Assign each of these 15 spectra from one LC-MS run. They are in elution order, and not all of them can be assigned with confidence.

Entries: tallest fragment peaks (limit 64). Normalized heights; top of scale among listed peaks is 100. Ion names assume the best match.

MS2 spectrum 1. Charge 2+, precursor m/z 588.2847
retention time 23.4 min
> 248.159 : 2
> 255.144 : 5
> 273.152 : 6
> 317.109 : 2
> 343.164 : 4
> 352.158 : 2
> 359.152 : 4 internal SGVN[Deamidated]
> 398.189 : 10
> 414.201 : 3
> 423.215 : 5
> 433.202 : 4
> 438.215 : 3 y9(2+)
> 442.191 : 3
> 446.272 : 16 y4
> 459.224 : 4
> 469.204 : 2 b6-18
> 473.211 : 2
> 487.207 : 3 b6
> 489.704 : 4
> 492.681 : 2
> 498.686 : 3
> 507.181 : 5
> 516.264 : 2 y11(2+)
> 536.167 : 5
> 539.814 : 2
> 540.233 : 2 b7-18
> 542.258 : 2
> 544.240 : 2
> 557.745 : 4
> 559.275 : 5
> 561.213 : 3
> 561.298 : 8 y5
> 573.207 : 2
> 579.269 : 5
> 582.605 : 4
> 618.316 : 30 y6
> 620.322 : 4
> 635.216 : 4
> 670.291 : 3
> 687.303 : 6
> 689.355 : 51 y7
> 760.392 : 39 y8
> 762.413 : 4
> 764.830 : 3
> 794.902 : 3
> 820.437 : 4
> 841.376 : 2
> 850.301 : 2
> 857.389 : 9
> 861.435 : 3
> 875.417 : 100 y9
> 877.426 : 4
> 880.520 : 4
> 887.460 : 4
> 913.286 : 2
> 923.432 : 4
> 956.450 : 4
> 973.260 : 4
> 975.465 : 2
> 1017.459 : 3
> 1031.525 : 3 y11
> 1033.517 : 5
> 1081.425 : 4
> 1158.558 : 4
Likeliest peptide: GSGVN[Deamidated]AAGDGTIR
Certainty: secure, 99%
Competing matches: n/a
PTMs: deamidation on N5 | Chemical formula: C46H78N16O20 | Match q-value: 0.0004 | Organism: Homo sapiens | Precursor neutral mass: 1174.555 Da

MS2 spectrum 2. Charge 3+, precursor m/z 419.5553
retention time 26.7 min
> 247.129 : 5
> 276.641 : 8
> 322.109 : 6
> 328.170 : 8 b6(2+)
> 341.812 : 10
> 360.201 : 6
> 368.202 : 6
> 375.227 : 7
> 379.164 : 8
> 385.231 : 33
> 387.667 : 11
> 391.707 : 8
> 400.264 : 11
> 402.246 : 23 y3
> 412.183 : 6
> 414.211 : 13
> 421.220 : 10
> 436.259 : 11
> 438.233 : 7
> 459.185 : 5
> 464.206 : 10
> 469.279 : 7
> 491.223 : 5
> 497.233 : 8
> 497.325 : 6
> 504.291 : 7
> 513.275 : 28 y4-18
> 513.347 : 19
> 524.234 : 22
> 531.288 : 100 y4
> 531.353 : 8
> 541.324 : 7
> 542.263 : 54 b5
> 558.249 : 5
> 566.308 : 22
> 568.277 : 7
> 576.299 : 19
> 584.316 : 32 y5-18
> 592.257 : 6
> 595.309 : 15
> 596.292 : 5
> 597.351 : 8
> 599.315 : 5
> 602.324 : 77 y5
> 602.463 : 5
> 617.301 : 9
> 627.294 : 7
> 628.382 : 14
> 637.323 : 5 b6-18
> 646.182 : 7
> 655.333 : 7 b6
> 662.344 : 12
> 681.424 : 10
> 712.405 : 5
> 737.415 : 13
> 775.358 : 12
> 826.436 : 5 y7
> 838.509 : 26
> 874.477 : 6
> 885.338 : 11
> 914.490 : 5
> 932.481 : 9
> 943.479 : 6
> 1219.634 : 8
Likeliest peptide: NTKSE[Dehydrated]IAELNR
Certainty: uncertain, 45%
Competing matches: NT[Dehydrated]KSEIAELNR - outside chance, 25%; NTKS[Dehydrated]EIAELNR - outside chance, 20%
Organism: Homo sapiens | Precursor neutral mass: 1255.644 Da

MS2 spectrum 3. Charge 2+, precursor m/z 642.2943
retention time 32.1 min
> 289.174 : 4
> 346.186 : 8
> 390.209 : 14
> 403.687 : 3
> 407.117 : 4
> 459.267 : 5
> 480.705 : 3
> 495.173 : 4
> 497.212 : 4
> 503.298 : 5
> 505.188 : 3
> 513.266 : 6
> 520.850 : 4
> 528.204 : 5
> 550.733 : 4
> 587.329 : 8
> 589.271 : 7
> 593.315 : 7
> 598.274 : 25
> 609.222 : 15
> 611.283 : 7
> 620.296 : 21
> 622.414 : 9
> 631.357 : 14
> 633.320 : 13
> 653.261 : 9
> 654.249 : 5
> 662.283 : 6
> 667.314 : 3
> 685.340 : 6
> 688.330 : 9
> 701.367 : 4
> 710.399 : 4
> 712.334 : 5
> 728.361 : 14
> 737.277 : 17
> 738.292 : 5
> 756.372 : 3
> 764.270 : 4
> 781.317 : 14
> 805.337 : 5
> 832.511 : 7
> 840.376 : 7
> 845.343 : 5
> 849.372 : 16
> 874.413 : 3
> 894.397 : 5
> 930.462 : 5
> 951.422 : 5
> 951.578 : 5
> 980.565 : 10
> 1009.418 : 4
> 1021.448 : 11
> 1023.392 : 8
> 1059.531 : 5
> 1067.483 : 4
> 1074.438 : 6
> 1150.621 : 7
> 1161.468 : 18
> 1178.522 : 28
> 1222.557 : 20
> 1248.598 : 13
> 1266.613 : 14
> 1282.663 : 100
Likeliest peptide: unidentified
Precursor neutral mass: 1282.574 Da

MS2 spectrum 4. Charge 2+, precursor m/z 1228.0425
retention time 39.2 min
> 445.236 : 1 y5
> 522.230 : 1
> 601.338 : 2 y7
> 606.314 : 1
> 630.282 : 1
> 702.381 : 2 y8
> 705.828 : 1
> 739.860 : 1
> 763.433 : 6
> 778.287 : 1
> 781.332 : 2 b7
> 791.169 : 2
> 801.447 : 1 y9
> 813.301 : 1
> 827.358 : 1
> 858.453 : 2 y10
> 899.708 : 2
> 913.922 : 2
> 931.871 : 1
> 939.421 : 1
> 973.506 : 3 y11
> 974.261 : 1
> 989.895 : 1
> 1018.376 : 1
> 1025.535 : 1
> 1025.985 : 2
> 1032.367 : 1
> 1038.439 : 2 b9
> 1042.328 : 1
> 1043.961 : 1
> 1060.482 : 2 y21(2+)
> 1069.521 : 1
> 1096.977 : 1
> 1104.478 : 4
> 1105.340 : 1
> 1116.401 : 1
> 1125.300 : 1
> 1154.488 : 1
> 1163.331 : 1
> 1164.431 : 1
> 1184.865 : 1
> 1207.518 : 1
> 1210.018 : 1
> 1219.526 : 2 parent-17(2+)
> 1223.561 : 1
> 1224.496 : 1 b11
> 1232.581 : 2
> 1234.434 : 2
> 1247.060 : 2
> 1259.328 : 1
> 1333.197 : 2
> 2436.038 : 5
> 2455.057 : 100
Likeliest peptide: TYASTEQEQDAEEN[Deamidated]GVTGVSGPGK
Certainty: favoured, 80%
Competing matches: TYASTEQEQDAEENGVTGVSGPGK isolated at M+1 - outside chance, 5%
Organism: Homo sapiens | Precursor neutral mass: 2454.070 Da

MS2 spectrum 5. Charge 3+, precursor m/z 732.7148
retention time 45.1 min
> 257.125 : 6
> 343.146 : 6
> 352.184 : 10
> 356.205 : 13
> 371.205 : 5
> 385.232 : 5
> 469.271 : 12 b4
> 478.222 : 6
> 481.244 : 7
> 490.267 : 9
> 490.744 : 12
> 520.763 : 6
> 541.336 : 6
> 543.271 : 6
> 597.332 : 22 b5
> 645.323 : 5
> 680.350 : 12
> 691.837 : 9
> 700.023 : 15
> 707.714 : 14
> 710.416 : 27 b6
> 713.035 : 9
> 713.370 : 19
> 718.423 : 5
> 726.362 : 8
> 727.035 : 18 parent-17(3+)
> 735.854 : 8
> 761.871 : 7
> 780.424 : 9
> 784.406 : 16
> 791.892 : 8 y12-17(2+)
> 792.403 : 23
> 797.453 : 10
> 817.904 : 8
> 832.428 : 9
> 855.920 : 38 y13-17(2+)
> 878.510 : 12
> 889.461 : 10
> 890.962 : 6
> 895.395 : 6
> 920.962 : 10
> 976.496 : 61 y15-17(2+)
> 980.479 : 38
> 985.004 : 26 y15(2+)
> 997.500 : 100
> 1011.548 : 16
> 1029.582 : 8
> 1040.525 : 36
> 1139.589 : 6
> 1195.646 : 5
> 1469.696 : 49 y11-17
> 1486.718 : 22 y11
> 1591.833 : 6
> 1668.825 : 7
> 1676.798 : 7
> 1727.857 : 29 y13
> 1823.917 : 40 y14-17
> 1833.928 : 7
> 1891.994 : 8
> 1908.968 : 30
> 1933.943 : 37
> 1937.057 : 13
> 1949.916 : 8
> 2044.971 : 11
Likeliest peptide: NLQLQLFMAQQEQRRLR with an aluminium ion in place of three protons (+23.958 Da); the site is not settled
Certainty: uncertain, 40%
Competing matches: n/a
Precursor neutral mass: 2195.123 Da

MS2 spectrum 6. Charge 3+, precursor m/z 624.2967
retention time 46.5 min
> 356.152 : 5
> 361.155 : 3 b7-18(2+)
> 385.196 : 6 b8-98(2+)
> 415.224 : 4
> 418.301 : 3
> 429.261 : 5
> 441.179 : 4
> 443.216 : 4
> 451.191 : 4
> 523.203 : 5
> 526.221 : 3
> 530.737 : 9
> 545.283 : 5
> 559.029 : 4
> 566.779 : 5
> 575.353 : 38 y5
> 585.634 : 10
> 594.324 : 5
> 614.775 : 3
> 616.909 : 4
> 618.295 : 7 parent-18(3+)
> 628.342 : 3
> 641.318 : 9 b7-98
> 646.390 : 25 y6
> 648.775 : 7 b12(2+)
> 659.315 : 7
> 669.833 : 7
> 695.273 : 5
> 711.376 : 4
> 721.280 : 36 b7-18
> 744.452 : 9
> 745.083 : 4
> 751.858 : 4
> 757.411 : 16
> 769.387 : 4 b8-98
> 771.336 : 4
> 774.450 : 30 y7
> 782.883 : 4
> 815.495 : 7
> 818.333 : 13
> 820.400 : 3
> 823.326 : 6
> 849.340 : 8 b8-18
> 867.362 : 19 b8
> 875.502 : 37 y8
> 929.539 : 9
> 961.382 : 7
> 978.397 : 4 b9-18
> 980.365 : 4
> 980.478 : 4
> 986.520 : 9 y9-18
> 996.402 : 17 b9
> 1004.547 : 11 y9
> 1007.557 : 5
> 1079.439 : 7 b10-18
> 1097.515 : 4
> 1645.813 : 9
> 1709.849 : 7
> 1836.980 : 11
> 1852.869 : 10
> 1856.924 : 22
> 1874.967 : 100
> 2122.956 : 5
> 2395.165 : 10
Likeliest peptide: KSTGS[Phospho]PTQETQAPFIAK
Certainty: favoured, 70%
Competing matches: KS[Phospho]TGSPTQETQAPFIAK - outside chance, 10%
Precursor neutral mass: 1869.868 Da

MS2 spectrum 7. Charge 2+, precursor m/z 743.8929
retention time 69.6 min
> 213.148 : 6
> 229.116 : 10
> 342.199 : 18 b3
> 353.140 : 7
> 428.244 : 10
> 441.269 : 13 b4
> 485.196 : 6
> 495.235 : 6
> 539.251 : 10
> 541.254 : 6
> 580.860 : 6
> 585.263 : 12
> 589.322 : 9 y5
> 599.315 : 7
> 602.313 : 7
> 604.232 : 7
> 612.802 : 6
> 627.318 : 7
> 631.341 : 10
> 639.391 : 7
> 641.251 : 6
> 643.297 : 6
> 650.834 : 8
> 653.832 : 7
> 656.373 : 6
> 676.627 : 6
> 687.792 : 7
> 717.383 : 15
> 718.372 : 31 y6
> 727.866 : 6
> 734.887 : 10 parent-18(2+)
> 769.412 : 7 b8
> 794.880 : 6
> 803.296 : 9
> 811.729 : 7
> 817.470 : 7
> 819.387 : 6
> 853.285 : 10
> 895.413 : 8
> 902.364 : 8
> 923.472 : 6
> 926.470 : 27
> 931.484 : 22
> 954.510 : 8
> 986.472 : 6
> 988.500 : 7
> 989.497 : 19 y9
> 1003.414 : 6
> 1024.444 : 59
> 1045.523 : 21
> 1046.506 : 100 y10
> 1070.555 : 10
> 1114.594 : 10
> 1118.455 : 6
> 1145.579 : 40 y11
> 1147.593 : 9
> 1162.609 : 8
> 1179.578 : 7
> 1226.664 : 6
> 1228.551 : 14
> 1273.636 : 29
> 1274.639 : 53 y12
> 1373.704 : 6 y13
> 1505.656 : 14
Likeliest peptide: LVEVGGDVQ[Deamidated]LDSVR
Certainty: favoured, 65%
Competing matches: LVEVGGDVQLDSVR isolated at M+1 - outside chance, 25%
Organism: Homo sapiens | Precursor neutral mass: 1485.771 Da

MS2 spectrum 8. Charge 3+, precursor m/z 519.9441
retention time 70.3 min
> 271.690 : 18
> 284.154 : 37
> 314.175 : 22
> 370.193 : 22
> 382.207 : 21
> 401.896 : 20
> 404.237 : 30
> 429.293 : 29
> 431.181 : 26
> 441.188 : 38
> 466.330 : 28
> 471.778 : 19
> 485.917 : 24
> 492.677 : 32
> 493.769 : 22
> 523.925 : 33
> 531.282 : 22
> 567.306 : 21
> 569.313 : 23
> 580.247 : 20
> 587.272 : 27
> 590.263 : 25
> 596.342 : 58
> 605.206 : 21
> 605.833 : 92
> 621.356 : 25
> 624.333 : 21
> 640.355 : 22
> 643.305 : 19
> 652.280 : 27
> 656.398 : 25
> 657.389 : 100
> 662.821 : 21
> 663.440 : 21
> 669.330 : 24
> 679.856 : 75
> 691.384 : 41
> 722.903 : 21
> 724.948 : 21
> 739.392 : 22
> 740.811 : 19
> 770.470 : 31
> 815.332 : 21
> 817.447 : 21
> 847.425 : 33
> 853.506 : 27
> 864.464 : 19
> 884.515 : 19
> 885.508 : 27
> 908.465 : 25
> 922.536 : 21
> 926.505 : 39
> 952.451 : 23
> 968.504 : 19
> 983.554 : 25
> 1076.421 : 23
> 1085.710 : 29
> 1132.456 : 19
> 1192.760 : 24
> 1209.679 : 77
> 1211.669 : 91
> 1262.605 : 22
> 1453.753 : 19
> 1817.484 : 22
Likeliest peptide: no reliable match
Precursor neutral mass: 1556.810 Da

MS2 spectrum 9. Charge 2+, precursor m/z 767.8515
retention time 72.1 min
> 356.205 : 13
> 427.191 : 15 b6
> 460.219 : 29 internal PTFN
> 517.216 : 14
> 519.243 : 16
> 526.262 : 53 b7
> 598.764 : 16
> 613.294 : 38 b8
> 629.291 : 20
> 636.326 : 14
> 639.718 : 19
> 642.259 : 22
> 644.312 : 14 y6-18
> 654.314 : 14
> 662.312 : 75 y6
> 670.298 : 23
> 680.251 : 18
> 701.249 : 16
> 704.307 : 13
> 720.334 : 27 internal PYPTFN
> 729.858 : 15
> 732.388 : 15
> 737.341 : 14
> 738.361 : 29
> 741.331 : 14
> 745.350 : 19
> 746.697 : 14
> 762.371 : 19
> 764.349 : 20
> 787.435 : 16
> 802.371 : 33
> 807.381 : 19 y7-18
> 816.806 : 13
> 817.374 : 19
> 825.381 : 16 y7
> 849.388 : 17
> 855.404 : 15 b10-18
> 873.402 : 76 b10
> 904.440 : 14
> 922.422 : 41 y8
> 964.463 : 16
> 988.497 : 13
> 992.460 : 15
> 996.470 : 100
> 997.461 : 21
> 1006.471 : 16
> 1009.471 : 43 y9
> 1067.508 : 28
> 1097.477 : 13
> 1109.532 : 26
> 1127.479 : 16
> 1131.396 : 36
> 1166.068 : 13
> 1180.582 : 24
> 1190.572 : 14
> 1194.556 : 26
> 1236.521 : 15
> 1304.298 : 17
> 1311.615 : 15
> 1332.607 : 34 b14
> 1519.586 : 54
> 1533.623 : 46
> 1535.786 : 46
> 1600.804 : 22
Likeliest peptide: GGPGSAVSPYPTFNPS
Certainty: probable, 85%
Competing matches: n/a
PTMs: none | Chemical formula: C69H99N17O23 | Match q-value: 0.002 | Organism: Homo sapiens | Precursor neutral mass: 1533.688 Da | Peptide ends: one end was not made by the enzyme

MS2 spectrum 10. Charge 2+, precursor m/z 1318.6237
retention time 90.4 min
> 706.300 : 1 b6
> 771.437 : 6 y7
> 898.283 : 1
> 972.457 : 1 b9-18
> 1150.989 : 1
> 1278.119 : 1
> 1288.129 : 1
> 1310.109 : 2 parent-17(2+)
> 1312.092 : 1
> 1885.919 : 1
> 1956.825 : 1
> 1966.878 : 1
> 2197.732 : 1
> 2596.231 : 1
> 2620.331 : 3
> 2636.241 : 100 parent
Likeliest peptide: EFSN[Deamidated]QVVGQVNVEM[Oxidation]DATPGIDLTR
Certainty: uncertain, 40%
Competing matches: EFSNQ[Deamidated]VVGQVNVEM[Oxidation]DATPGIDLTR - outside chance, 10%
Precursor neutral mass: 2635.233 Da

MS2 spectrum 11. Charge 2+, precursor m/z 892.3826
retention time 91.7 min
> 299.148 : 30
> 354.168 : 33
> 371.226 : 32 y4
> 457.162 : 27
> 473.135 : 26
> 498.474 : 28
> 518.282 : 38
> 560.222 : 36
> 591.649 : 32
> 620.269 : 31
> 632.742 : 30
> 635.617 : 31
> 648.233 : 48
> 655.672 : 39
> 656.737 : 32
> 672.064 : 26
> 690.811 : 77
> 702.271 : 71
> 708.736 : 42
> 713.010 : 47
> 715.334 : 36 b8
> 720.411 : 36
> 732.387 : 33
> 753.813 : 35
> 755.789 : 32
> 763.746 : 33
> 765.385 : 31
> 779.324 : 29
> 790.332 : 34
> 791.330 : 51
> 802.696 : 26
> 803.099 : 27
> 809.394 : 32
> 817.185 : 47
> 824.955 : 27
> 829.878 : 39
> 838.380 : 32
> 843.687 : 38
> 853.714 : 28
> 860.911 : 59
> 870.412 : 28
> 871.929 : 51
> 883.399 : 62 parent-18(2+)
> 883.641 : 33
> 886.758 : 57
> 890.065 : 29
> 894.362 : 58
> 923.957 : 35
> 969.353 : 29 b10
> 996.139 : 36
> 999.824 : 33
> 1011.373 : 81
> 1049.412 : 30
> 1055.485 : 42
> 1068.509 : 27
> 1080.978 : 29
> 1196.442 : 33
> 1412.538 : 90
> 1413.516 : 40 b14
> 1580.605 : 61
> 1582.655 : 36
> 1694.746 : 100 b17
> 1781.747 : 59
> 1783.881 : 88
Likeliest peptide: SSASAPDVDDPEAFPALA with an aluminium ion in place of three protons (+23.958 Da); the site is not settled
Certainty: uncertain, 40%
Competing matches: n/a
Precursor neutral mass: 1782.751 Da

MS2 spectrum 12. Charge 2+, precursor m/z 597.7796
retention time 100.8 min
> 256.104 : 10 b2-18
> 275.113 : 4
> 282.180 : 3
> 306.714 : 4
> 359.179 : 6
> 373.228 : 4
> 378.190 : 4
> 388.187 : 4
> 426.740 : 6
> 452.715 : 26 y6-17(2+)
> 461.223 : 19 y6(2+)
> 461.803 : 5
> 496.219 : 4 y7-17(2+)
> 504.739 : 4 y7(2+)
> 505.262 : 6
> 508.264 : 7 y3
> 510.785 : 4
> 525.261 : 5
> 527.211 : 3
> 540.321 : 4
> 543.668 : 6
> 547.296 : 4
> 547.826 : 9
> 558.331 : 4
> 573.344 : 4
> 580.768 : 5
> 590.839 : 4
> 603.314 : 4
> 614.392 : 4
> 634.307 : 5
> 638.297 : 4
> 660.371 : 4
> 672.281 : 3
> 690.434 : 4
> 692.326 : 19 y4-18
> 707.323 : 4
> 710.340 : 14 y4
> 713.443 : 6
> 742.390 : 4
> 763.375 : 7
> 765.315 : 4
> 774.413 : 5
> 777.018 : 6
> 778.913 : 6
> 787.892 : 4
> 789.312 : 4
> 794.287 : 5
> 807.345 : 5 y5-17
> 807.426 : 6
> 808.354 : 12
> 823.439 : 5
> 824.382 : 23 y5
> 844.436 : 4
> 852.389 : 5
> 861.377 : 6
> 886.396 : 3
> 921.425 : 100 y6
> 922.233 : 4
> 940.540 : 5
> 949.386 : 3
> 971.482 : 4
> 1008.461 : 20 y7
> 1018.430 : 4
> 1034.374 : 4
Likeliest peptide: WSPNW[Oxidation]FWR
Certainty: favoured, 70%
Competing matches: n/a
Precursor neutral mass: 1193.545 Da

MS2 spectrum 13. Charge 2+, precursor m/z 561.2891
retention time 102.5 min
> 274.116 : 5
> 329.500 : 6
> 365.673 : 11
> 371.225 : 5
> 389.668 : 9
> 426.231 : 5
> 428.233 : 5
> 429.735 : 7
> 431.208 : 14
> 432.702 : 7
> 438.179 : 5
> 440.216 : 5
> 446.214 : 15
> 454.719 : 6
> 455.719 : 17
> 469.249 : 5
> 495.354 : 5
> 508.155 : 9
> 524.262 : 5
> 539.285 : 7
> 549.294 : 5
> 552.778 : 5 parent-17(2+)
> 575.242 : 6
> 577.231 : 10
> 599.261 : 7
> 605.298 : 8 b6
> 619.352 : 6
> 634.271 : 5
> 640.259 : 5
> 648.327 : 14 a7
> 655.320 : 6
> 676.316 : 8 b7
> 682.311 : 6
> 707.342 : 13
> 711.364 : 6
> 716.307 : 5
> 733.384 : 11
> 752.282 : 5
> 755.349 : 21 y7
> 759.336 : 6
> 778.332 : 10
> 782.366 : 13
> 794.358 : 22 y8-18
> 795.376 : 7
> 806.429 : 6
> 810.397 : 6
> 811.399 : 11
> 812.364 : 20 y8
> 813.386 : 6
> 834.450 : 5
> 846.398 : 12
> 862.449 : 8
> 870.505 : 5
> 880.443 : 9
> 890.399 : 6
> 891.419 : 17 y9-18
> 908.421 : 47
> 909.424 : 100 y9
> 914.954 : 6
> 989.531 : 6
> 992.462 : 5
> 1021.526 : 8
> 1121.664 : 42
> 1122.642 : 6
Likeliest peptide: VLPGVDALSNI with an aluminium ion in place of three protons (+23.958 Da); the site is not settled
Certainty: probable, 90%
Competing matches: n/a
Organism: Homo sapiens | Precursor neutral mass: 1120.564 Da

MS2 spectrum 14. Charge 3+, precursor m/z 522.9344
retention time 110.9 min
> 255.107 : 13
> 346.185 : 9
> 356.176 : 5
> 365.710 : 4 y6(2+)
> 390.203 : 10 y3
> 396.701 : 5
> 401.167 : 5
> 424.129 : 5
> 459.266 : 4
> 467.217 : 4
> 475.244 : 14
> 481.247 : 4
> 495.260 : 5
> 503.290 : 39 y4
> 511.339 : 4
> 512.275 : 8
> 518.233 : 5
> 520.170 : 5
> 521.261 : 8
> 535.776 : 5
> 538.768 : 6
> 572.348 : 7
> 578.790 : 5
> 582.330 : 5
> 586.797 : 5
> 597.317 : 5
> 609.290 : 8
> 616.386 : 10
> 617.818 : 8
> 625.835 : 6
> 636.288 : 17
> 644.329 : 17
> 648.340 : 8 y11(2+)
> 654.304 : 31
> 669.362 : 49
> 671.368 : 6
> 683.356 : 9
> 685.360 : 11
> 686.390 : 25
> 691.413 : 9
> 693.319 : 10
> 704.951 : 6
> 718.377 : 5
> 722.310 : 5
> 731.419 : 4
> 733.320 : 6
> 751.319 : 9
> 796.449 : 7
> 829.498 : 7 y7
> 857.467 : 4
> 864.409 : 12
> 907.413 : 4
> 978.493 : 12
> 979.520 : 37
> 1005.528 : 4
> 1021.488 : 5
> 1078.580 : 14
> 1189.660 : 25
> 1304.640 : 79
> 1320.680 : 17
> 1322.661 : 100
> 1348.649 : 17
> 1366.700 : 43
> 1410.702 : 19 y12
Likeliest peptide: GVDEVTIVNILTNR, carrying an aluminium ion in place of three protons (+23.958 Da) at an undetermined site
Certainty: uncertain, 40%
Competing matches: n/a
Precursor neutral mass: 1565.781 Da

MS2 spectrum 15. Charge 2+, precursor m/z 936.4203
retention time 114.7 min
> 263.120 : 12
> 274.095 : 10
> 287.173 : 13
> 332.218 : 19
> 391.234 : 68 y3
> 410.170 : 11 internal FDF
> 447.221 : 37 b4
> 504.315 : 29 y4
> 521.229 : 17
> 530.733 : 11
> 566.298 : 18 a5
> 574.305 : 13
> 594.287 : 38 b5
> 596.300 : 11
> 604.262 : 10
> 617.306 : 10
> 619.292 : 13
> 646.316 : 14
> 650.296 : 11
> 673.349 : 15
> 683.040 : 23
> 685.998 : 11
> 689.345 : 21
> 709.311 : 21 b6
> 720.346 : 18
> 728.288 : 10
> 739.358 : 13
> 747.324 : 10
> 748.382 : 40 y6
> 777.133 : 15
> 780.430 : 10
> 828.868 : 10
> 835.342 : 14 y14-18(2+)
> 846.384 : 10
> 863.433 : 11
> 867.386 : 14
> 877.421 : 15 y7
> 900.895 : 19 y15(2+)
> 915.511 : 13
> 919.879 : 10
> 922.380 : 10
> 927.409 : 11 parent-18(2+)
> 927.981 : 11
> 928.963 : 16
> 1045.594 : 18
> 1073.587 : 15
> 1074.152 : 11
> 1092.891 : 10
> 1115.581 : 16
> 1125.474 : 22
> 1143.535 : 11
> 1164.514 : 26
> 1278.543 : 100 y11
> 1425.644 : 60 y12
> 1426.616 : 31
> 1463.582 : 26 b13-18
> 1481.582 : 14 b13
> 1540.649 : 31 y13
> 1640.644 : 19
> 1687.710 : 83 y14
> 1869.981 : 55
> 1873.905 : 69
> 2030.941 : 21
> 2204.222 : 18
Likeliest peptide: ALFDFN[Deamidated]GNDEEDLPFK
Certainty: favoured, 80%
Competing matches: ALFDFNGN[Deamidated]DEEDLPFK - outside chance, 20%
Organism: Homo sapiens | Precursor neutral mass: 1870.826 Da

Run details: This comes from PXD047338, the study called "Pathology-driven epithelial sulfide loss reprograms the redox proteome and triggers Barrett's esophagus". Sample: Homo sapiens. Biopsies lysed in HEN buffer with NBF-Cl; persulfidated proteins enriched (dimedone-based switch) or total proteome after methanol/chloroform precipitation; trypsin digestion, HLB desalting; nanoLC C18 gradient, timsTOF Pro 2 PASEF DDA; PEAKS Online. Experimental condition: material: esophageal biopsy. Protein cleavage by trypsin. Data were collected on timsTOF Pro 2.